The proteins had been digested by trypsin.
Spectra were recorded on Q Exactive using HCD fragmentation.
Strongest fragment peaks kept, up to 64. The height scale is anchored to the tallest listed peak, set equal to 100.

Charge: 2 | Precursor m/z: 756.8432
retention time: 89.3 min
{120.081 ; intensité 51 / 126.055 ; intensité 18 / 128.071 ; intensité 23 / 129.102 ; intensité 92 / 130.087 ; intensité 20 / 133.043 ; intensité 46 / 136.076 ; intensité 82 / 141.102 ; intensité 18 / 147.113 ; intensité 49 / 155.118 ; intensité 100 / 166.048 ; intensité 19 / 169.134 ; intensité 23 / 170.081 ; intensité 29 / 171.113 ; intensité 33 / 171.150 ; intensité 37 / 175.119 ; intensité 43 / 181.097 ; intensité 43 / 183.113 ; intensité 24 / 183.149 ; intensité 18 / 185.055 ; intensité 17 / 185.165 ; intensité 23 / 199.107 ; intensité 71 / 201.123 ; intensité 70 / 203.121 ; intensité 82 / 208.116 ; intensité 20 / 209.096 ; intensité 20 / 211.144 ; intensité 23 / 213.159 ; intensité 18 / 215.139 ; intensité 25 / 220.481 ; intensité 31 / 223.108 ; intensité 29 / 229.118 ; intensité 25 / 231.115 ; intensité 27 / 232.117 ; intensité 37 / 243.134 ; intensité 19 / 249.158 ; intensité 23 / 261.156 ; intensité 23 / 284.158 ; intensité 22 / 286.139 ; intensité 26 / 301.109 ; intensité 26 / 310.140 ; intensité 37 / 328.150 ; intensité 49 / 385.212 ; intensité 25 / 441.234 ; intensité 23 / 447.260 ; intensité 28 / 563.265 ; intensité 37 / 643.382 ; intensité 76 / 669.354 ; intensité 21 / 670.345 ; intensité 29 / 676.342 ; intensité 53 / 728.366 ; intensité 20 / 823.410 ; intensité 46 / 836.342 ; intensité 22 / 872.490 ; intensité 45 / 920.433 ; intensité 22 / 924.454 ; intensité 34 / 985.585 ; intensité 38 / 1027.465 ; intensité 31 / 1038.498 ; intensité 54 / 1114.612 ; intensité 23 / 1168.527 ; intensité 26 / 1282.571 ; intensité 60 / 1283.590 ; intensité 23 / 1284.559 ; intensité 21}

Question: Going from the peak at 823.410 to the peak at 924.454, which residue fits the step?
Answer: gap=101.044; residue=threonine (T); residue mass=101.048

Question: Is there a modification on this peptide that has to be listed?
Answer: No modification to report.

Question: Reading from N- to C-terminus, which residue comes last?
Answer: Residue: arginine (R).

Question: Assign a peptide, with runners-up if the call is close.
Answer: VMDENTFIEQMR
Certainty: almost certain, 99%

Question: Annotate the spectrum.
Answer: 120.081 immonium F | 175.119 y1 | 203.121 a2 | 231.115 b2 | 563.265 y4 | 676.342 y5 | 823.410 y6 | 924.454 y7 | 1038.498 y8 | 1282.571 y10

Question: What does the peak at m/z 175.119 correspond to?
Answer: The signal at m/z 175.119 corresponds to y1, namely the last residue (R), charge 1+.

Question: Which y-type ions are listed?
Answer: y1, y4, y5, y6, y7, y8 and y10.